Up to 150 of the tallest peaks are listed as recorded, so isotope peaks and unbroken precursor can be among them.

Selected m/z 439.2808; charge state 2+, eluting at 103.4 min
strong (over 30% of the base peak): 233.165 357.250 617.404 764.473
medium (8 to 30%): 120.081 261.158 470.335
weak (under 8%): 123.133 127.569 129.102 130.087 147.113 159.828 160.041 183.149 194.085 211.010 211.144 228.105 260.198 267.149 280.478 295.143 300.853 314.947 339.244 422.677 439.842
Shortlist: {"IFFLPLK": "confident"}
Modifications: none
Elemental formula: C47H72N8O8
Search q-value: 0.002
From protein: Pigment epithelium-derived factor (SERPINF1, P36955)
Protein positions: 275-281
Protein's organism: Homo sapiens
Measured neutral mass: 876.547 Da
Order not fixed by the main ion series: none
Identified fragments: 357.250 [y3] | 764.473 [y6] | 617.404 [y5] | 233.165 [a2] | 470.335 [y4] | 120.081 [imm. F] | 261.158 [b2] | 295.143 [int FF] | 211.144 [int LP] | 260.198 [y2] | 147.113 [y1] | 183.149 [int LP-CO] | 267.149 [int FF-CO] | 129.102 [y1-H2O] | 130.087 [y1-NH3]

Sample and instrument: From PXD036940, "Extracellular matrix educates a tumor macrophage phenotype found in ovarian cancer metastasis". Species of origin: Homo sapiens. Conditions of this sample: clinical group: ovarian cancer metastasis; extract: ECM enrichment, urea solubilization, trypsin digest. Digest: trypsin. The instrument in this experiment was Q Exactive.